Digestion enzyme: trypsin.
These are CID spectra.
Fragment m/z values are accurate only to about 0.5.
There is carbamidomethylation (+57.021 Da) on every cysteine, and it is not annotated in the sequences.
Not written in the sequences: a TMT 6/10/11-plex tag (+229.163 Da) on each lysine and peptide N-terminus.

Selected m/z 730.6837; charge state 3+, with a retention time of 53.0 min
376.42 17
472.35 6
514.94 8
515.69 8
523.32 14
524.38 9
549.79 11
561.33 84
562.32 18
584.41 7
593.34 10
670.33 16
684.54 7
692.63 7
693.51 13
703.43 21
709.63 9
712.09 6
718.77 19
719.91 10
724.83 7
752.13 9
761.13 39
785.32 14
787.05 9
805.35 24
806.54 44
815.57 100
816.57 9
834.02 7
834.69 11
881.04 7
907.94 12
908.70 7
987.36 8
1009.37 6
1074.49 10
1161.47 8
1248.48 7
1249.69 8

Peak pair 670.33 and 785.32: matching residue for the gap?
The gap amounts to 114.99; the matching residue is aspartate (D) at residue mass 115.03.

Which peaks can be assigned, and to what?
376.42 -> y1 | 515.69 -> b7++ | 523.32 -> y2 | 549.79 -> b8-H2O++ | 561.33 -> b3 | 562.32 -> b3 M+1 | 593.34 -> b9-H2O++ | 670.33 -> y3 | 684.54 -> y10-H2O++ | 693.51 -> y10++ | 703.43 -> b11++ | 724.83 -> precursor-H2O+++ | 761.13 -> b12++ | 785.32 -> y4 | 805.35 -> b5 | 806.54 -> y12-H2O++ | 815.57 -> y12++ | 834.69 -> b13++ | 987.36 -> y6 | 1074.49 -> y7 | 1161.47 -> y8 | 1248.48 -> y9

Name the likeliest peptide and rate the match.
ESDPFHSSSSDDFFK
Confidence in the match: 99%
Not ruled out: n/a

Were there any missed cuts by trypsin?
No missed cleavages.

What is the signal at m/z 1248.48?
The peak at m/z 1248.48 comes from y9, that is, the last 9 residues (SSSSDDFFK), charge 1+.

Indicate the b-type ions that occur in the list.
b3, b5, b7, b11, b12 and b13.